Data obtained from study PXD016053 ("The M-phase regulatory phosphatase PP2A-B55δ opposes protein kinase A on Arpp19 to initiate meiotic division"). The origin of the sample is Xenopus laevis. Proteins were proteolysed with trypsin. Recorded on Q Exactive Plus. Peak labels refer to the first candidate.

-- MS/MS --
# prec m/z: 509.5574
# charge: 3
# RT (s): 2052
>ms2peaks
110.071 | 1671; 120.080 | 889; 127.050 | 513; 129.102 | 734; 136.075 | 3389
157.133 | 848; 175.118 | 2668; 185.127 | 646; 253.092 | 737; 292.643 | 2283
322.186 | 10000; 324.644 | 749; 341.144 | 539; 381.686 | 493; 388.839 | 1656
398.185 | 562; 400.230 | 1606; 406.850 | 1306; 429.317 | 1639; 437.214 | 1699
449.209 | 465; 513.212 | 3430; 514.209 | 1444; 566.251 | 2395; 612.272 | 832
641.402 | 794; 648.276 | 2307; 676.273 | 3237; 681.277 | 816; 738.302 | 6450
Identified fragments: y1 +R (175.118), y2 +F (322.186), y3 +D (437.214), y4 +E (566.251), y5 +D (681.277), y5^2+ (341.144), y6 +G (738.302), b3 +M[Oxidation]LH (398.185), b4 +D (513.212), b5 +Y (676.273), b4-CH4SO (449.209), b5-CH4SO (612.272), a5 (648.276), internal-HD (253.092), immonium H (110.071), immonium F (120.080), immonium Y (136.075)
Call: M[Oxidation]LHDYIGDEDFR
Conf.: 99%
Explained intensity: 74%; Backbone bonds with an ion: 9 of 11; Precursor neutral mass: 1525.650 Da